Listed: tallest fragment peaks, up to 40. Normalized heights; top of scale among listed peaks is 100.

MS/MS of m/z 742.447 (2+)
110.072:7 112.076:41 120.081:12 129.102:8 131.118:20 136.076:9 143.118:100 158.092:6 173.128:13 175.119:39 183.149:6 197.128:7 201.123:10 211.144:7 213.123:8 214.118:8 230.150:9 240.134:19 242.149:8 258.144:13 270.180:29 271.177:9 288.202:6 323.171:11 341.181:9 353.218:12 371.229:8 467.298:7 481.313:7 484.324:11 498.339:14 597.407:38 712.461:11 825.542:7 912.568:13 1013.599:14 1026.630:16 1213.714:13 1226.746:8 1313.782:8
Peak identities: 175.119 is y_1; 288.202 is y_2; 498.339 is y_4; 1026.630 is y_9; 1226.746 is y_11; 1313.782 is y_12; 258.144 is b_2; 158.092 is y_1-NH3; 271.177 is y_2-NH3; 481.313 is y_4-NH3; 240.134 is b_2-H2O; 341.181 is b_3-H2O; 143.118 is a_1; 230.150 is a_2; 173.128 is TV-CO internal; 183.149 is LP-CO internal; 201.123 is TV internal; 211.144 is LP internal; 214.118 is VN internal
Proposed peptides:
1) (+57.02)-ISTVNSLTLPILR, 85%
Formula: C66H118N18O20 | Theoretical neutral mass: 1482.8770 Da | Share of listed intensity explained: 51% | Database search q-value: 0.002 | Residues whose order the peaks leave open: T3-V4, N5-L9, P10-I11

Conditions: Proteins were digested with trypsin. Acquired with HCD fragmentation.